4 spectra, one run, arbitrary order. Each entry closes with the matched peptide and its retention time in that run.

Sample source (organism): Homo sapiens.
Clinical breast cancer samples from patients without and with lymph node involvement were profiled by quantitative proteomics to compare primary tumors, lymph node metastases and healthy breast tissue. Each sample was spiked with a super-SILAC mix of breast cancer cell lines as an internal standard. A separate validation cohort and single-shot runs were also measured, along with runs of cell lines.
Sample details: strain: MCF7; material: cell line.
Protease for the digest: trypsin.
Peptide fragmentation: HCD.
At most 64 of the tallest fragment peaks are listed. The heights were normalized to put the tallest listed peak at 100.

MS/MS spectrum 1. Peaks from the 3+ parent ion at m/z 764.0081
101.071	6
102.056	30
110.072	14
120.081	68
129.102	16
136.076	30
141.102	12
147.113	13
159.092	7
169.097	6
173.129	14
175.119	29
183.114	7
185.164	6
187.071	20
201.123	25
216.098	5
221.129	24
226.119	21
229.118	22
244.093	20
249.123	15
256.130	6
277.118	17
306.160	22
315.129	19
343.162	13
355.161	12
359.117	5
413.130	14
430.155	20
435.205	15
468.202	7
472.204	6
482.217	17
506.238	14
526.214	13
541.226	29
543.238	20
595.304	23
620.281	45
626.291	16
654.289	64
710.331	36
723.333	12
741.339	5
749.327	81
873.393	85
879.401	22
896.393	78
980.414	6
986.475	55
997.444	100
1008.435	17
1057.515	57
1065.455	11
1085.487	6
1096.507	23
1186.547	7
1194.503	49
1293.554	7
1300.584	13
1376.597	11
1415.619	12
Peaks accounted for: y1 +R (175.119), y2 +M (306.160), y3 +E (435.205), y4 +A (506.238), y5 +N (620.281), y6 +E (749.327), y7 +F (896.393), y8 +T (997.444), y9 +V (1096.507), b2 +AP (169.097), b3 +S (256.130), b5 +PD (468.202), b6 +W (654.289), b8 +PQ (879.401), b9 +E (1008.435), b10 +G (1065.455), b11 +E (1194.503), y8-NH3 (980.414), b13-H2O (1376.597), a2 (141.102), a6 (626.291), int VT-CO (173.129), int VT-H2O (183.114), int EG (187.071), int VT (201.123), int EN-CO (216.098), int TF-CO (221.129), int PQ (226.119), int EN (244.093), int TF (249.123), int FE (277.118), int QEG (315.129), int PQE (355.161), int PQEGE (541.226), imm Q (101.071), imm E (102.056), imm F (120.081), imm W (159.092)
Best candidate: APSPDWPQEGEVTFENAEMR (99%)
Likely co-fragmented peptide: IDNEALYDIC[+57.0215]FR [z=2] - b2 (229.118), b3 (343.162), b4 (472.204), y3 (482.217), b5 (543.238), y4 (595.304), y5 (710.331), y6 (873.393), y7 (986.475), y8 (1057.515), y11 (1415.619)
tR = 138.2 min

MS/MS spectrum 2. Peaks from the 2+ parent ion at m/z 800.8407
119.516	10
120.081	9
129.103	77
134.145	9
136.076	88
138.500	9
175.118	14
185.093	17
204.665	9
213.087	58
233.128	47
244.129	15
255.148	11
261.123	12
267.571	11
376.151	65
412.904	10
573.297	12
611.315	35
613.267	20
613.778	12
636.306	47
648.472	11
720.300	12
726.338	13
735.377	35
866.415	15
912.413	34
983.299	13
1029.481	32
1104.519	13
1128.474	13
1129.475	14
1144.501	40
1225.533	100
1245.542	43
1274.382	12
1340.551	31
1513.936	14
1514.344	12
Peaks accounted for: y1 +R (175.118), y5 (611.315), y6 +D (726.338), y8 +DA (912.413), y10 +SE (1128.474), y11 +P (1225.533), y11^2+ (613.267), y12 +D (1340.551), b2 +YP (261.123), b3 +D (376.151), a2 (233.128), int PS (185.093), int PD (213.087), imm Y (136.076), y10 13C (1129.475)
Best candidate: YPDPSEDADSSYVR (99%)
tR = 72.5 min

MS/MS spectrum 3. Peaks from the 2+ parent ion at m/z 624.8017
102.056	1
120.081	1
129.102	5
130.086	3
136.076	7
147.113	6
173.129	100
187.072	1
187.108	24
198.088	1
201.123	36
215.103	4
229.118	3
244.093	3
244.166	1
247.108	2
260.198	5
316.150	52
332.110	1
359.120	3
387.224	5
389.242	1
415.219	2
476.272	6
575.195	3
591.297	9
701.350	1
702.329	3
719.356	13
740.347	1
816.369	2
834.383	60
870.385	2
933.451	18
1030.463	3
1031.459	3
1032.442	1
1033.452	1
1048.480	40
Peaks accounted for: y1 +K (147.113), y2 +L (260.198), y3 +E (389.242), y4 +S (476.272), y5 +D (591.297), y6 +Q (719.356), y7 +N[+0.9840] (834.383), y8 +V (933.451), y9 +D (1048.480), b2 +SL (201.123), b3 +D (316.150), b4 +V (415.219), y1-H2O (129.102), y1-NH3 (130.086), y6-H2O (701.350), y6-NH3 (702.329), y7-H2O (816.369), y9-H2O (1030.463), y9-NH3 (1031.459), a2 (173.129), a4 (387.224), int DV-CO (187.108), int DV (215.103), int LD (229.118), int N[+0.9840]Q (244.093), int DSE (332.110), int N[+0.9840]QD (359.120), imm E (102.056)
Best candidate: SLDVN[+0.9840]QDSELK (99%)
tR = 61.3 min

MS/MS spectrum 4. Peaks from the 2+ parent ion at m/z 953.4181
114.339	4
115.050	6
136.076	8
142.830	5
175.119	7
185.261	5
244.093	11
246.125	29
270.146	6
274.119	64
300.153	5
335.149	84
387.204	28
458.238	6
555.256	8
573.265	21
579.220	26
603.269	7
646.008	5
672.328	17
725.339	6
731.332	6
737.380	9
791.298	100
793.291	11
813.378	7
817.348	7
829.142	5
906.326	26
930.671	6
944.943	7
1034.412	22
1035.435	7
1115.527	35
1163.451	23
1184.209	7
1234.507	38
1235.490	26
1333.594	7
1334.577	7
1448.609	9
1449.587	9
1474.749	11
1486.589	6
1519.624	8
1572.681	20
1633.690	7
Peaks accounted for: y1 +R (175.119), y2 +C[+57.0215] (335.149), y4 +ED (579.220), y6 +PD (791.298), y7 +D (906.326), y8 +K (1034.412), y9 +E (1163.451), y10 +A (1234.507), y11 +V (1333.594), y12 +D (1448.609), y13 +A (1519.624), b2 +SW (274.119), b3 +L (387.204), b4 +A (458.238), b5 +D (573.265), b6 +V (672.328), b10 (1115.527), b5-H2O (555.256), a2 (246.125), int LAD (300.153)
Best candidate: SWLADVAEKDPDEDC[+57.0215]R (99%)
tR = 94.7 min